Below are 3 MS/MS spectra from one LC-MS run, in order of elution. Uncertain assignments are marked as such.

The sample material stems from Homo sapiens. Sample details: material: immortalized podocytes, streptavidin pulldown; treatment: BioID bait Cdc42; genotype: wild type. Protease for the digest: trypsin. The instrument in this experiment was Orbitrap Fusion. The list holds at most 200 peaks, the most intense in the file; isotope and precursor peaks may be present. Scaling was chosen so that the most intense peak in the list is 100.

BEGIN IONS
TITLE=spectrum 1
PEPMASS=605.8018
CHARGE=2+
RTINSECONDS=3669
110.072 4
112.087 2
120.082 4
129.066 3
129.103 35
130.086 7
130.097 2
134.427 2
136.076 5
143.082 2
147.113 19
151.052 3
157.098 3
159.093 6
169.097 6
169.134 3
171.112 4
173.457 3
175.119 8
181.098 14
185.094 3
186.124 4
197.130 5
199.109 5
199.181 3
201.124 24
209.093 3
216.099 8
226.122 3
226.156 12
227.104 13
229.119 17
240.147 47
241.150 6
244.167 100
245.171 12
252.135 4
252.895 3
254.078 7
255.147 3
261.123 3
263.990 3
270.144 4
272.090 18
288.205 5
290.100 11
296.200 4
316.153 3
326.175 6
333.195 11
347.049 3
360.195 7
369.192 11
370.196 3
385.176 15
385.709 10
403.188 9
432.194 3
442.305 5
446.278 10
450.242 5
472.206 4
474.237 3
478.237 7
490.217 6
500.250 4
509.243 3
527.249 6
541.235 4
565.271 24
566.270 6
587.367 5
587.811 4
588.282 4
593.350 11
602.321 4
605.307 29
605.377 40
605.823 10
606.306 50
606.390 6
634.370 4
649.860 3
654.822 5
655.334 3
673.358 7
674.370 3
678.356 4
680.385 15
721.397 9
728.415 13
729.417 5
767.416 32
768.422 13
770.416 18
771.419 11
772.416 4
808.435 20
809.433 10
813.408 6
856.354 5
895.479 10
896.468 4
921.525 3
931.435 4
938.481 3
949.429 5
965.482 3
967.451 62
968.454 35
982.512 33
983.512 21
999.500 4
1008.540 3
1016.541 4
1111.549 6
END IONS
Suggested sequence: (fo)-SSSISSFKDPK 0.80 / another sequence or form 0.20
Peak assignments:
120.08 → imm(F)
129.10 → y1-H2O
130.09 → y1-NH3
147.11 → y1
226.16 → y2-H2O
244.17 → y2
245.17 → y2 iso1
272.09 → b3-H2O
290.10 → b3
385.18 → b4-H2O
403.19 → b4
472.21 → b5-H2O
478.24 → int(SFKD)
490.22 → b5
634.37 → y5
721.40 → y6
808.44 → y7
809.43 → y7 iso1
921.53 → y8
949.43 → b9-H2O
967.45 → b9
968.45 → b9 iso1
1008.54 → y9

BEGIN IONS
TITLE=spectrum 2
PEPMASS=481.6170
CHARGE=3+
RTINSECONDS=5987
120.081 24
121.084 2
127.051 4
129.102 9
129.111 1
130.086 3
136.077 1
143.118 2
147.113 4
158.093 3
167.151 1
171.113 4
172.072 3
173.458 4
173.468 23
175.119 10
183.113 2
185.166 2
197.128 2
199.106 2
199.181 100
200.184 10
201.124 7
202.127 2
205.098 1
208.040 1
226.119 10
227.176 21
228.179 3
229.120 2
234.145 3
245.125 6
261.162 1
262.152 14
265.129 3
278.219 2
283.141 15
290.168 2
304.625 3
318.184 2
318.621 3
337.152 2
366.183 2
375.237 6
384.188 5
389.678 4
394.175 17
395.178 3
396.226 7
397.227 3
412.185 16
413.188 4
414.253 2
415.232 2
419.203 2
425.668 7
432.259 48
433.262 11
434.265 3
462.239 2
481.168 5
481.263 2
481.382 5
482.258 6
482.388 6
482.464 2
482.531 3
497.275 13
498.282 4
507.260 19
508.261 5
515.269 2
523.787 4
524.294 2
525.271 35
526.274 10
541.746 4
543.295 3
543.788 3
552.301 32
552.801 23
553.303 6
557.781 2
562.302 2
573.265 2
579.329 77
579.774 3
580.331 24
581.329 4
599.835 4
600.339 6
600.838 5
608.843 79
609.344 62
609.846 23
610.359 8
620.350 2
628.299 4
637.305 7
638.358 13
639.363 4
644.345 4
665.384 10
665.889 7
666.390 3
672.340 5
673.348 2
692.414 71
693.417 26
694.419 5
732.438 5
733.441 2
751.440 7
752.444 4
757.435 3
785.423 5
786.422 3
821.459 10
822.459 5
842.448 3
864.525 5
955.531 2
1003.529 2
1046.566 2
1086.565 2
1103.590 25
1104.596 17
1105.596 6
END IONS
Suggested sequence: LIIGD(-h2o)KEIFGISR 0.90
Peak assignments:
120.08 → imm(F)
121.08 → imm(F) iso1
143.12 → int(IG-CO)
158.09 → y1-NH3
171.11 → int(IG)
175.12 → y1
183.11 → int(IS-H2O)
199.18 → a2
200.18 → a2 iso1
201.12 → int(IS)
202.13 → int(IS) iso1
205.10 → int(FG)
226.12 → int(D(-h2o)K)
227.18 → b2
228.18 → b2 iso1
245.13 → y2-NH3
261.16 → int(IF)
262.15 → y2
283.14 → int(GD(-h2o)K)
290.17 → y5(2+)
318.18 → int(IFG)
375.24 → y3
396.23 → int(IGD(-h2o)K)
397.23 → int(IGD(-h2o)K) iso1
412.19 → int(GD(-h2o)KE)
413.19 → int(GD(-h2o)KE) iso1
414.25 → y4-H2O
415.23 → y4-NH3
432.26 → y4
433.26 → y4 iso1
434.27 → y4 iso2
523.79 → y9(2+)
524.29 → y9(2+) iso1
543.30 → y10-H2O(2+)
543.79 → y10-NH3(2+)
552.30 → y10(2+)
552.80 → y10(2+) iso1
553.30 → y10(2+) iso2
562.30 → y5-NH3
579.33 → y5
580.33 → y5 iso1
599.84 → y11-H2O(2+)
608.84 → y11(2+)
609.34 → y11(2+) iso1
609.85 → y11(2+) iso2
665.38 → y12(2+)
665.89 → y12(2+) iso1
666.39 → y12(2+) iso2
692.41 → y6
693.42 → y6 iso1
694.42 → y6 iso2
751.44 → b7
752.44 → b7 iso1
821.46 → y7
822.46 → y7 iso1
864.53 → b8
1046.57 → y9
1086.57 → y10-NH3
1103.59 → y10
1104.60 → y10 iso1
1105.60 → y10 iso2

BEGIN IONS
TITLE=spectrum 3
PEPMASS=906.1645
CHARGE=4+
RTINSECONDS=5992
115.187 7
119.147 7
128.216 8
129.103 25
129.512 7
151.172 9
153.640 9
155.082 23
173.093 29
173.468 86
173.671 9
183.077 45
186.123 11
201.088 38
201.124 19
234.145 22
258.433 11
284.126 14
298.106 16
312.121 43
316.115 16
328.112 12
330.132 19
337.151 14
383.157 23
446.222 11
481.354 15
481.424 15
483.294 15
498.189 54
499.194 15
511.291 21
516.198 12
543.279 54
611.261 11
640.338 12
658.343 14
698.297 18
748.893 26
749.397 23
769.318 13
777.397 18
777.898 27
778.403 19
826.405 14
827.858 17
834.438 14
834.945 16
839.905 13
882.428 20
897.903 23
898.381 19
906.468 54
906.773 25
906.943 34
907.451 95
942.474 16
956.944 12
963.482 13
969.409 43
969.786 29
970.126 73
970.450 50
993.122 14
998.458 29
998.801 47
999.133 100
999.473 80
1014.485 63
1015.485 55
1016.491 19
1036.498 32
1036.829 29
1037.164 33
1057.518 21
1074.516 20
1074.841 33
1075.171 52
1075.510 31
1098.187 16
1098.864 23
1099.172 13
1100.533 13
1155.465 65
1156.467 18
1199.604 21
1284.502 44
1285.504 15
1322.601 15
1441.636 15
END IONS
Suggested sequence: unassigned